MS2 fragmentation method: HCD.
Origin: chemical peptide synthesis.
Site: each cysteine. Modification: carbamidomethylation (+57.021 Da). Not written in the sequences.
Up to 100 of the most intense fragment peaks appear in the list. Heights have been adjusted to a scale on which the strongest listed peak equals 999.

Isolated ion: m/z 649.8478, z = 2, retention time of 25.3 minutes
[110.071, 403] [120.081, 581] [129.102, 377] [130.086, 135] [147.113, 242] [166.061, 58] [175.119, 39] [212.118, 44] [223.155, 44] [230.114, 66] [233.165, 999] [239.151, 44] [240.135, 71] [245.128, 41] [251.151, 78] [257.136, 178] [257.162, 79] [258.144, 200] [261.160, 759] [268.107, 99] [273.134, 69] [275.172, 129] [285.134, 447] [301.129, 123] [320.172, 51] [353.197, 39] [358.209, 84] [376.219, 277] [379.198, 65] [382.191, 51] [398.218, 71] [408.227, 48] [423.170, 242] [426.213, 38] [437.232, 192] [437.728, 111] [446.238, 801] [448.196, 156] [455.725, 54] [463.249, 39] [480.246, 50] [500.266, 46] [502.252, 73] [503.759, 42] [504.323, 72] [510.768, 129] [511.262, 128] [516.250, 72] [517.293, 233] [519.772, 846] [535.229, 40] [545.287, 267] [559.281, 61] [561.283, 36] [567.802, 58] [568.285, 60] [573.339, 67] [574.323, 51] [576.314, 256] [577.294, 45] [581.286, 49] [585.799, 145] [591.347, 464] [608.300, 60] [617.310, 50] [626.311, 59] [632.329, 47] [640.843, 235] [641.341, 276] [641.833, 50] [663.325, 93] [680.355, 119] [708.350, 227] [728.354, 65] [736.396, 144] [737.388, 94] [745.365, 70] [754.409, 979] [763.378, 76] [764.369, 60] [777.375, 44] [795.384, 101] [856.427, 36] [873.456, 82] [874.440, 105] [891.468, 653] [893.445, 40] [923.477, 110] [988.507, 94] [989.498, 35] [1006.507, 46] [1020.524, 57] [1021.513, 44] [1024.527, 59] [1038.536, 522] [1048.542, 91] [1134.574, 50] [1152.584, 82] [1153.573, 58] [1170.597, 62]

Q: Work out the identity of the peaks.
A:
147.113 → y1
275.172 → y2
376.219 → y3
591.347 → y5
754.409 → y6
891.468 → y7
446.238 → y7++
1038.536 → y8
519.772 → y8++
576.314 → y9++
261.160 → b2
408.227 → b3
545.287 → b4
708.350 → b5
795.384 → b6
923.477 → b7
1024.527 → b8
1152.584 → b9
129.102 → y1-H2O
130.086 → y1-NH3
257.162 → y2-H2O
258.144 → y2-NH3
358.209 → y3-H2O
573.339 → y5-H2O
574.323 → y5-NH3
736.396 → y6-H2O
737.388 → y6-NH3
873.456 → y7-H2O
874.440 → y7-NH3
437.232 → y7-H2O++
437.728 → y7-NH3++
1020.524 → y8-H2O
1021.513 → y8-NH3
510.768 → y8-H2O++
511.262 → y8-NH3++
567.802 → y9-NH3++
777.375 → b6-H2O
1006.507 → b8-H2O
503.759 → b8-H2O++
1134.574 → b9-H2O
568.285 → b9-NH3++
233.165 → a2
517.293 → a4
680.355 → a5
640.843 → precursor-H2O++
641.341 → precursor-NH3++
230.114 → TQ internal
273.134 → HY-CO internal
285.134 → FH internal
301.129 → HY internal
379.198 → YSK internal
398.218 → LFH internal
448.196 → FHY internal
480.246 → YSKT internal
535.229 → FHYS internal
561.283 → LFHY internal
110.071 → immonium H
120.081 → immonium F

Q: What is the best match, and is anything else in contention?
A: FLFHYSKTQK - 99%